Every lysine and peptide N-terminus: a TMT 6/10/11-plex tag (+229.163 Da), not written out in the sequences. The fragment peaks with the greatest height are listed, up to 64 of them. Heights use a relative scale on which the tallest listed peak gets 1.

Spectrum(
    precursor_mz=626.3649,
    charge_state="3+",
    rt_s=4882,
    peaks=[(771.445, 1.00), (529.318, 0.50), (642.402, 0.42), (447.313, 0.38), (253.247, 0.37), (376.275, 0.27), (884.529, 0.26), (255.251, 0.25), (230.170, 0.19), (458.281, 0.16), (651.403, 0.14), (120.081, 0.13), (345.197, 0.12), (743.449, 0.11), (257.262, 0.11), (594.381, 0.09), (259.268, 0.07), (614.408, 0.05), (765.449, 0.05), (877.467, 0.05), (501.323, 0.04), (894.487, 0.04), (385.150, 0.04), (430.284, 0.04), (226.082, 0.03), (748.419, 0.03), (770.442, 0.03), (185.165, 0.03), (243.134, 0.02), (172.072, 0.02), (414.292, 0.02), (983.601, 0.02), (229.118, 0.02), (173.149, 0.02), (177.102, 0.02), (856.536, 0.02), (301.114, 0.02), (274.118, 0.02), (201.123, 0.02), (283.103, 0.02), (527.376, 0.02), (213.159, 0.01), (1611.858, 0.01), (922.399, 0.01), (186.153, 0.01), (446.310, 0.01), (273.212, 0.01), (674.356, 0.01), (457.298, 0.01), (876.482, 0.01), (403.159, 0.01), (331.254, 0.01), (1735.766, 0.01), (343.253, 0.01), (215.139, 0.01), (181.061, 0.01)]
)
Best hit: DLALELVENGFAK (almost certain, 99%)
Monoisotopic mass: 1876.0712 Da
Intensity explained: 79%
Cleavages seen: 12 of 12
Stretches of unproven order: none
Interpreted peaks:
376.28 → y1
447.31 → y2
594.38 → y3
651.40 → y4
765.45 → y5
894.49 → y6
345.20 → b1
458.28 → b2
529.32 → b3
642.40 → b4
771.45 → b5
884.53 → b6
983.60 → b7
748.42 → y5-NH3
876.48 → y6-H2O
877.47 → y6-NH3
430.28 → a2
501.32 → a3
614.41 → a4
743.45 → a5
856.54 → a6
172.07 → internal NG
185.17 → internal LV-CO
201.12 → internal VE-CO
213.16 → internal LV
215.14 → internal LE-CO
229.12 → internal VE
243.13 → internal LE
283.10 → internal ENG-H2O
301.11 → internal ENG
120.08 → F immonium
230.17 → tag ion

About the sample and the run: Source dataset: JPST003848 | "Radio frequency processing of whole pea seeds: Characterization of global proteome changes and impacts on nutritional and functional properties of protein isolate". Origin (species): Lathyrus oleraceus subsp. oleraceus. Sample conditions: material: seed protein isolate. The sample was digested using trypsin. What were the spectra measured on? Q Exactive.